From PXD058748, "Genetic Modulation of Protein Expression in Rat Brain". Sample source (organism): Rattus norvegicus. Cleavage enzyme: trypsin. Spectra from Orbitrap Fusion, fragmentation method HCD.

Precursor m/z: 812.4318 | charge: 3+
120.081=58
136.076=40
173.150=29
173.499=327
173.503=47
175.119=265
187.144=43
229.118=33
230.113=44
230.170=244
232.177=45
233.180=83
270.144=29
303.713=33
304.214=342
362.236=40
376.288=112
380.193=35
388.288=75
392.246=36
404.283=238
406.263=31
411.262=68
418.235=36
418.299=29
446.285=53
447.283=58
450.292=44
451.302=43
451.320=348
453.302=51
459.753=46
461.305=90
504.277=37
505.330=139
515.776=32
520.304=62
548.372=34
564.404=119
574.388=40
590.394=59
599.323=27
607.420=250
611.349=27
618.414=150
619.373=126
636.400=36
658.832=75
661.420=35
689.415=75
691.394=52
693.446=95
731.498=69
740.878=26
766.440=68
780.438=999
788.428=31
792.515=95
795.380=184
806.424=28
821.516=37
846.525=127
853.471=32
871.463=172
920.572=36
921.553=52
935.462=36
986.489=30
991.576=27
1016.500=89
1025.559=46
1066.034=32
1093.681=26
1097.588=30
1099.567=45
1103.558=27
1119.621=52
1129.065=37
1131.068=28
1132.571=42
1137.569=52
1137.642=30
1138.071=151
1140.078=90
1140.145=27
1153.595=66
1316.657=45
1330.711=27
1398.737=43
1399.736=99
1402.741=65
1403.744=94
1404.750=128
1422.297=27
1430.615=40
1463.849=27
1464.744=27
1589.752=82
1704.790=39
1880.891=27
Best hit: [TMTpro]-VTLLDGSEYGC[Carbamidomethyl]DVDK[TMTpro]R 99%
PTMs: a TMTpro tag on the N-terminus, carbamidomethylation on C11 and a TMTpro tag on K15
Precursor error: +3.1 ppm
Explained intensity: 31%
Backbone bonds with an ion: 10 of 15
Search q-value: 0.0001
Order not shown by the fragments: G6-E8, G10-D12, V13-D14
Fragment assignments: 136.076 (immonium Y), 175.119 (y1), 304.214 (y2++), 376.288 (a1), 404.283 (b1), 411.262 (y4++), 505.330 (b2), 590.394 (y2-NH3), 607.420 (y2), 618.414 (b3), 658.832 (y8++), 731.498 (b4), 795.380 (y11++), 806.424 (prec-H2O+++), 821.516 (y4), 846.525 (b5), 1016.500 (y15++), 1119.621 (b8), 1153.595 (y7), 1316.657 (y8), 1589.752 (y11), 1704.790 (y12)